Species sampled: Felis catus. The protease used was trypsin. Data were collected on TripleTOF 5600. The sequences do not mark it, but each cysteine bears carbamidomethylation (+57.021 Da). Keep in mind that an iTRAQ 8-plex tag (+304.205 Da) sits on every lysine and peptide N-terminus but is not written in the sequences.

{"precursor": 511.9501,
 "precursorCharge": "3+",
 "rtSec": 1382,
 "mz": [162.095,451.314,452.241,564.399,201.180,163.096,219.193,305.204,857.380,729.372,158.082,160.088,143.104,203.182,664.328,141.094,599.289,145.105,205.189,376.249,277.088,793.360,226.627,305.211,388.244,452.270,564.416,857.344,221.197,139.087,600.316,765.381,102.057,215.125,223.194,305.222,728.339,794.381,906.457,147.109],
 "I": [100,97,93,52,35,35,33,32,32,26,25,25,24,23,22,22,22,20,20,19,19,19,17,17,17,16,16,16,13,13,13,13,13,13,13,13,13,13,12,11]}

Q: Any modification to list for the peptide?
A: Modified: yes (oxidation on M1 and oxidation on M2).

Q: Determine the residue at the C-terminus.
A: Lysine [K].

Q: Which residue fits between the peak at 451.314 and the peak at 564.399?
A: Observed 113.085, residue mass 113.084, matched to leucine or isoleucine (L/I).

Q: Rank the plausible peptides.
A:
- M(ox)M(ox)EEILK - 0.99

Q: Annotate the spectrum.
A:
  305.211 whole tag
  451.314 y1
  452.241 b1
  564.399 y2
  599.289 b2
  664.328 b3-CH4SO
  728.339 b3
  857.380 b4
  906.457 b5-CH4SO

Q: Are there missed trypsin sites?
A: Zero.

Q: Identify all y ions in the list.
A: y1 and y2.

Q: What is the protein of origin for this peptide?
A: Fibrinogen C-terminal domain-containing protein (FGG, A0ABI7YZQ5), residues 115 to 121.

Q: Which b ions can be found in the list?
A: b1, b2, b3 and b4.